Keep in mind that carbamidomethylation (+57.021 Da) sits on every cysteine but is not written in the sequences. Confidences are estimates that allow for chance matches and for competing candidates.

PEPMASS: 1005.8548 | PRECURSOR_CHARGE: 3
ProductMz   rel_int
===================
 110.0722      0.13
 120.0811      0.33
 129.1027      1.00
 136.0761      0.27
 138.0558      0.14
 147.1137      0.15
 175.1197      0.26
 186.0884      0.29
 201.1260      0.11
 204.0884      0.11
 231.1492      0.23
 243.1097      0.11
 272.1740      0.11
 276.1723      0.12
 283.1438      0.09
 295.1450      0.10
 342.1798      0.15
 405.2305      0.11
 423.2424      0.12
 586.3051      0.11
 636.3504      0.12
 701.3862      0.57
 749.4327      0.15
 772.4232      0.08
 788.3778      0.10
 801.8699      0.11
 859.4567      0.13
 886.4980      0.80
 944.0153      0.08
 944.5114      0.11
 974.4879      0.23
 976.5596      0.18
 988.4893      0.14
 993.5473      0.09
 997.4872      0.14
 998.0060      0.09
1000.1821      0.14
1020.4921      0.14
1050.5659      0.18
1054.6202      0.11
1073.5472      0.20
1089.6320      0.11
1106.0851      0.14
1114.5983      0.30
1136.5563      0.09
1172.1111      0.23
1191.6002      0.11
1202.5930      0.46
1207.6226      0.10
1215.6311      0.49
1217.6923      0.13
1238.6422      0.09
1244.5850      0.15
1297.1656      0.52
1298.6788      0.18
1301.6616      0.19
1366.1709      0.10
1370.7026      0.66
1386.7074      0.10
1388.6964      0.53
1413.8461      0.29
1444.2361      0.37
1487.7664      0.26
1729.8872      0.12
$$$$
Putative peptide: KFFYSDQNVDSRDPVQLNLLYVQAR
P(correct): 99%
Modifications: none
Elemental formula: C136H207N37O41
Precursor mass error: +5.8 ppm
Intensity explained: 53%
Assignments: 175.1197 = y1, 636.3504 = y5, 749.4327 = y6, 976.5596 = y8, 1089.6320 = y9, 1217.6923 = y10, 1413.8461 = y12, 886.4980 = y15²⁺, 944.0153 = y16²⁺, 993.5473 = y17²⁺, 1050.5659 = y18²⁺, 1114.5983 = y19²⁺, 1172.1111 = y20²⁺, 1215.6311 = y21²⁺, 1297.1656 = y22²⁺, 1370.7026 = y23²⁺, 1444.2361 = y24²⁺, 276.1723 = b2, 423.2424 = b3, 586.3051 = b4, 788.3778 = b6, 1244.5850 = b10, 801.8699 = b13²⁺, 1020.4921 = b17²⁺, 1106.0851 = y19-NH3²⁺, 405.2305 = b3-H2O, 1000.1821 = prec-NH3³⁺, 243.1097 = internal QN, 295.1450 = internal FF, 342.1798 = internal QNV, 120.0811 = imm. F, 136.0761 = imm. Y, 944.5114 = y16²⁺ isotope

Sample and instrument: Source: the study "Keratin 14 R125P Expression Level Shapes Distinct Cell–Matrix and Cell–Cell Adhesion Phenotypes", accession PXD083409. This one is from Homo sapiens. Conditions of this sample: material: integrin adhesion complexes from keratinocytes; time: 72 h culture; extract: DTBP-crosslinked integrin adhesion complex isolation, in-gel trypsin digestion. The proteins underwent trypsin digestion. Note that the instrument was Q Exactive HF.